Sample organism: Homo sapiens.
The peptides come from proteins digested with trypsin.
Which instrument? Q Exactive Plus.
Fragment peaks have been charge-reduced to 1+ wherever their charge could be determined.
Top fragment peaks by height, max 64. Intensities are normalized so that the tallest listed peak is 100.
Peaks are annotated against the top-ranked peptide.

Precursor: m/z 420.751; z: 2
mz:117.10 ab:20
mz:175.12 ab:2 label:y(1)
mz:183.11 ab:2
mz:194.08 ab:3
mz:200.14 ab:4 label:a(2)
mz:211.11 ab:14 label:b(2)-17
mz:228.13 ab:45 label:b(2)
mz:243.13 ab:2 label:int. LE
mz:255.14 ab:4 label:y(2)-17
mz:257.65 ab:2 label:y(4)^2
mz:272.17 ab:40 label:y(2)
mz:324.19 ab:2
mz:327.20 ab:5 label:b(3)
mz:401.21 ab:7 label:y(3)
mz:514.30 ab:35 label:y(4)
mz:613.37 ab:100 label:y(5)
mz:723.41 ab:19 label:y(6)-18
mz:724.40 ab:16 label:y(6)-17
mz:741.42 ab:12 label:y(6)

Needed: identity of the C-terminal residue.
It is arginine (R).

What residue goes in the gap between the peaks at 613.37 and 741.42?
Measured gap 128.05 versus residue mass 128.06: a match to glutamine (Q).

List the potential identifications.
VQVLEPR
P(correct): 0.99

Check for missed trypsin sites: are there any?
There are none.

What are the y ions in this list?
y1, y2, y3, y4, y5 and y6.